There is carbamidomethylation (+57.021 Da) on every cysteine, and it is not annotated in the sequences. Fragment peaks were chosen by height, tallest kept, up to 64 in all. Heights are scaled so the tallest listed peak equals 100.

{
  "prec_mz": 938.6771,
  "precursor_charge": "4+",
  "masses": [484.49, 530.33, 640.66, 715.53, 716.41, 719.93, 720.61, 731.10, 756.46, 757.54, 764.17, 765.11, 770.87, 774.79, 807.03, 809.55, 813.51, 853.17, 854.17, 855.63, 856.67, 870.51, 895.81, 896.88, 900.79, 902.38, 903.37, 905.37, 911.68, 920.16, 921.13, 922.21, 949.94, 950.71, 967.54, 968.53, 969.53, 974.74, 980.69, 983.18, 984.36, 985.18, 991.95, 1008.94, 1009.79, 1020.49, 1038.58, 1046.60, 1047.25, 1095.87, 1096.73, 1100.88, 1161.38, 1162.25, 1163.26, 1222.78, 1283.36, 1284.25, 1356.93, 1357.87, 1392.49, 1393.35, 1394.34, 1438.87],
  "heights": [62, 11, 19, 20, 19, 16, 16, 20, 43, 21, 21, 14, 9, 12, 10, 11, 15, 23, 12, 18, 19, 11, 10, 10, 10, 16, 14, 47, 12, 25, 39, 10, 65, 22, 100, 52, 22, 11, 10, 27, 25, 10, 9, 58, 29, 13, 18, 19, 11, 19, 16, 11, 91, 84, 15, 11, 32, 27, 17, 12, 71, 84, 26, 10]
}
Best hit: MGMGAMSRPPNPMAGMSPYPGAMPFFAPGPGGMAAGPR with an M+2 precursor
Estimated probability: 85%
Also possible: MGMGAMSRPPN(+0.98)PMAGMSPYPGAMPFFAPGPGGMAAGPR with an M+1 precursor (confidence 5%)
The extra dalton could be deamidation or an isotope peak.
Mods: none
Calculated monoisotopic mass: 3748.6726 Da
Matched intensity: 34%
Precursor neutral mass: 3750.679 Da (M+2 peak)
Fragment ions (first sequence): 813.51 (y9), 870.51 (y10), 967.54 (y11), 484.49 (y11^2+), 1038.58 (y12), 809.55 (b16^2+), 983.18 (b19^2+), 1283.36 (b25^2+), 1356.93 (b26^2+), 1392.49 (b27^2+), 1020.49 (y12-18), 902.38 (b9-17), 715.53 (b14^2+ or y15^2+), 1161.38 (y24^2+ or b23^2+), 968.53 (y11 13C)

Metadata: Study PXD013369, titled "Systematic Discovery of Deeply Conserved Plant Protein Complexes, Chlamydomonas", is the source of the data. Species: Chlamydomonas reinhardtii. Experimental condition: run type: fraction series; strain: UTEX 2337 (cell wall-less); material: whole cells; extract: nuclear extract (CelLytic PN kit); method: size exclusion fractionation (BioSep-SEC-s4000), Orbitrap Fusion; fraction: 27. The sample was digested using trypsin. Fragment masses are of low resolution, good to about 0.5 m/z.